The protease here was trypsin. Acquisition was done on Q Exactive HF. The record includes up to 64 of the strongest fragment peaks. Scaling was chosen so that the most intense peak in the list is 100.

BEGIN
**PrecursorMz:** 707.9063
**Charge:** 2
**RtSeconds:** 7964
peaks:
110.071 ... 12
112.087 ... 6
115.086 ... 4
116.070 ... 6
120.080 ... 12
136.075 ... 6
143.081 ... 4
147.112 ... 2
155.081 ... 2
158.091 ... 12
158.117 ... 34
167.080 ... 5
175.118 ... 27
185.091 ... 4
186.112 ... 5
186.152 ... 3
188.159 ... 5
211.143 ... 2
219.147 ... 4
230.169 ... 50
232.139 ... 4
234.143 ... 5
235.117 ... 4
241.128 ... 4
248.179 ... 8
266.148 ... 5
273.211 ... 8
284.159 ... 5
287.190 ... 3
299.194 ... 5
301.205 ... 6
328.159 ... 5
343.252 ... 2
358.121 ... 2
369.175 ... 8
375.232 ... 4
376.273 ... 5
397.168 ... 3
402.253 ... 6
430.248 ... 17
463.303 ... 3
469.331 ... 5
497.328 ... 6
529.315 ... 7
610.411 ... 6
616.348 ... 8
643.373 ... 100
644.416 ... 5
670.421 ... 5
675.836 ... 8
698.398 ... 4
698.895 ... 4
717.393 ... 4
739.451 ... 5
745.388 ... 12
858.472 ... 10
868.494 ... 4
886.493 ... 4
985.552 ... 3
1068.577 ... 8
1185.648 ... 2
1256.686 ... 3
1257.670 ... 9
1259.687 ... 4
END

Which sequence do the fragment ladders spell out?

Precursor m/z 707.9063 at 2+ works out to 1413.798 Da neutral mass.

The y series is read from the C-terminus and starts from water plus a proton (19.018):
y1 175.118: +156.100 = R
y? 670.421: +495.303 = an open gap
y? 886.493: +216.072 = a gap, perhaps D + T, or E + S
End of the y ladder to MH+: 528.31 = a gap, perhaps L/I + W, after taking off the terminal +229.16

b series | from N-terminus | start H+ (1.007):
b1 301.205: +300.198 = A with the terminal +229.16
b2 430.248: +129.043 = E
b3 529.315: +99.067 = V
b4 616.348: +87.033 = S
b5 745.388: +129.040 = E
b6 858.472: +113.084 = L/I

Across the two ladders, b 858.472 to the complement of y 175.118: 382.22 = an open gap

Combined: (tmt)-AEVSEL(382.22 Da)R. These steps give only the mass of each gap. L stands for leucine or isoleucine, which have the same mass.

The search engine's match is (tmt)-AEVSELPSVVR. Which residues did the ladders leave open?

Gap 382.22 -> PSVV (382.222)
The peptide's calculated mass is 1413.803 Da.

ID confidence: near certain, 99%
Identified fragments: y1 at 175.118 | y6 at 670.421 | y8 at 886.493 | b1 at 301.205 | b2 at 430.248 | b3 at 529.315 | b4 at 616.348 | b5 at 745.388 | b6 at 858.472 | y1-NH3 at 158.091 | a1 at 273.211 | a2 at 402.253 | a5 at 717.393 | parent-H2O++ at 698.895 | PSV-H2O internal at 266.148 | PSV internal at 284.159 | imm R-NH3 at 112.087 | intact tag at 230.169